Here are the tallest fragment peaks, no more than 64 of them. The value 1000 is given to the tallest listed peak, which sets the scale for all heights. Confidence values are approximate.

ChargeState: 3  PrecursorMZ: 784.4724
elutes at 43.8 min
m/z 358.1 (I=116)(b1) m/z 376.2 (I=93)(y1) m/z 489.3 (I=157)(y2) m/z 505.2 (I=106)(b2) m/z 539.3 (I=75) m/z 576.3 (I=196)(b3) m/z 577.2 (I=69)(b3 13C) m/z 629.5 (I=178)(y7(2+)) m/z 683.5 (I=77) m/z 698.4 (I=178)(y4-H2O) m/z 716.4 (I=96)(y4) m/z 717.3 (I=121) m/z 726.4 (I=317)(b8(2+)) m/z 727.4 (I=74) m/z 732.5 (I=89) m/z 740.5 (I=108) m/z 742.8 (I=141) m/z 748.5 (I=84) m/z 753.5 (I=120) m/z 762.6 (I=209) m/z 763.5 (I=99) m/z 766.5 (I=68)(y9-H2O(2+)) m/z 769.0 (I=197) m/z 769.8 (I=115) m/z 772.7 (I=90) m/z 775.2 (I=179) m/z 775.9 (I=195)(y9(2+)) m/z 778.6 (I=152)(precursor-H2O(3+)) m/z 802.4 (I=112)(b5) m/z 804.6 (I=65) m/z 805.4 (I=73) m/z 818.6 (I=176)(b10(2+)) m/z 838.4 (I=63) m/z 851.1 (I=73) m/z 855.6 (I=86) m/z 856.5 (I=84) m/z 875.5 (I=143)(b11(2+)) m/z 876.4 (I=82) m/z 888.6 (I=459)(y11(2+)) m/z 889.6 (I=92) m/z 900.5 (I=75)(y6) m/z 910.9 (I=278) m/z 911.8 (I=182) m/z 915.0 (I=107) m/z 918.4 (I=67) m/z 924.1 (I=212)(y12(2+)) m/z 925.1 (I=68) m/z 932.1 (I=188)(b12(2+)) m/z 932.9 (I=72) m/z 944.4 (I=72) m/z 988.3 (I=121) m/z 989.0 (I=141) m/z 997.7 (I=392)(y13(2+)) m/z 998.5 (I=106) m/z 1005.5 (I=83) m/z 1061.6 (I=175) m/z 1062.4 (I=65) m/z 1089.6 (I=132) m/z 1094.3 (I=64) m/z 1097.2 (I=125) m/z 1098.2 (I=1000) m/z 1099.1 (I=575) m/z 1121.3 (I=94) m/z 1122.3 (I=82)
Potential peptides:
1. (tmt)-QFAPEYEK(tmt)IANILK(tmt): 0.99
PTMs: a TMT 6/10/11-plex tag on the N-terminus, a TMT 6/10/11-plex tag on K8 and a TMT 6/10/11-plex tag on K14
Elemental formula: C102[13C]12H182N21[15N]3O28
Precursor mass error: +3.6 ppm
Bonds covered: 10 of 13
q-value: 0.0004
From protein: Protein disulfide-isomerase A4 (PDIA4, P13667)
Protein positions: 96-109
Species: Homo sapiens

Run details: Derived from Homo sapiens. Conditions of this sample: material: cultured cells (cell lysate); medium: RPMI with 10% FBS. For digestion, trypsin was used. Spectra were acquired by CID fragmentation; the instrument was Orbitrap Fusion Lumos. Fragment m/z values are accurate only to about 0.5.